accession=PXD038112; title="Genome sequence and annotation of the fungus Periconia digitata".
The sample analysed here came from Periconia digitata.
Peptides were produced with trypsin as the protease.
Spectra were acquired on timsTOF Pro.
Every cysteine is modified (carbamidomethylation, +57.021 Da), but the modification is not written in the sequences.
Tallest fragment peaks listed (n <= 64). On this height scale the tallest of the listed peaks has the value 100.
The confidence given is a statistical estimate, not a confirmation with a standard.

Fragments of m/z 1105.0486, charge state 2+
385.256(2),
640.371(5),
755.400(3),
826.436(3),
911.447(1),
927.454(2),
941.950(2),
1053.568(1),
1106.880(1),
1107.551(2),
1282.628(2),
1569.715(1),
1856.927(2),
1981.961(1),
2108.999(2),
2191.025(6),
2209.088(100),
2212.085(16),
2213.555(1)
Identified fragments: 385.256 = y_3, 640.371 = y_6, 755.400 = y_7, 826.436 = y_8, 1053.568 = y_11, 1282.628 = y_14, 941.950 = y_20^2, 1981.961 = y_21, 927.454 = b_9, 1569.715 = b_17, 2209.088 = p
Suggested sequence: INVWNTGAAGGDGAVADPSAPIR, strong
Modifications: none
Calculated monoisotopic mass: 2208.0923 Da
Mass error: -4.4 ppm
Explained intensity: 80%
Cleavages seen: 8 of 22
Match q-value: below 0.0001
Protein match: Band 7 domain-containing protein (PDIGIT_LOCUS8329, A0A9W4UFZ6)
Taxon: Periconia digitata
Order not fixed by the main ion series: I1-N2, W4-A9, G10-D12, G13-V15, P18-A20, P21-R23